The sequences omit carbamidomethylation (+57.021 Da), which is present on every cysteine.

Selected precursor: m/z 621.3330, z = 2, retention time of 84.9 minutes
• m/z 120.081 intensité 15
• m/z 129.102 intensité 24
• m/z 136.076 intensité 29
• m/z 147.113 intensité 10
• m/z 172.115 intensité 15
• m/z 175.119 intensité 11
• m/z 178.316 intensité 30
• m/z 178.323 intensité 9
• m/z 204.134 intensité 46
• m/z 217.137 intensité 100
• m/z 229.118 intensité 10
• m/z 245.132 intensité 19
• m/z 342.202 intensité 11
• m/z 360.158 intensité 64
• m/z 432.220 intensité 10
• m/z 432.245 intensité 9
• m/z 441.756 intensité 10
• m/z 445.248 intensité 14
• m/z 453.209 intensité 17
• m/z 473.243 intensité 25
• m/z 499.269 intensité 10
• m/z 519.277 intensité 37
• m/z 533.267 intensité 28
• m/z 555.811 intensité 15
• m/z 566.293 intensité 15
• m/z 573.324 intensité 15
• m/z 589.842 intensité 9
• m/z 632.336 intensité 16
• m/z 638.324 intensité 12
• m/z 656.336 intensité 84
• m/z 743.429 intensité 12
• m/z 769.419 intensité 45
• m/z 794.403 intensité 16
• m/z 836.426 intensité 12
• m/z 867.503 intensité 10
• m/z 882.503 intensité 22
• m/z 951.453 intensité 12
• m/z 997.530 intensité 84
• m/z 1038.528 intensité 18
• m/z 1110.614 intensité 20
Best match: MLDLIHSLDGK - 99%
Theoretical neutral mass: 1240.6486 Da; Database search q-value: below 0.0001; Neutral mass: 1240.651 Da; Order not shown by the fragments: L8-D9
Peak identities:
  129.102 y1-H2O
  147.113 y1
  204.134 y2
  217.137 a2
  229.118 int LD
  245.132 b2
  342.202 int LDL
  360.158 b3
  432.245 y4
  441.756 y8++
  445.248 a4
  453.209 int HSLD
  473.243 b4
  499.269 y9++
  519.277 y5
  555.811 y10++
  638.324 y6-H2O
  656.336 y6
  769.419 y7
  882.503 y8
  997.530 y9
  1038.528 b9
  1110.614 y10

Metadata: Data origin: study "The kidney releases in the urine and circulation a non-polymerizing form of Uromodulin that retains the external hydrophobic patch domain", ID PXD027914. Conditions of this sample: organism: Homo sapiens; method: Orbitrap Fusion Lumos, trypsin digest, EThcD. Digestion of the proteins employed trypsin. Fragmentation type: HCD.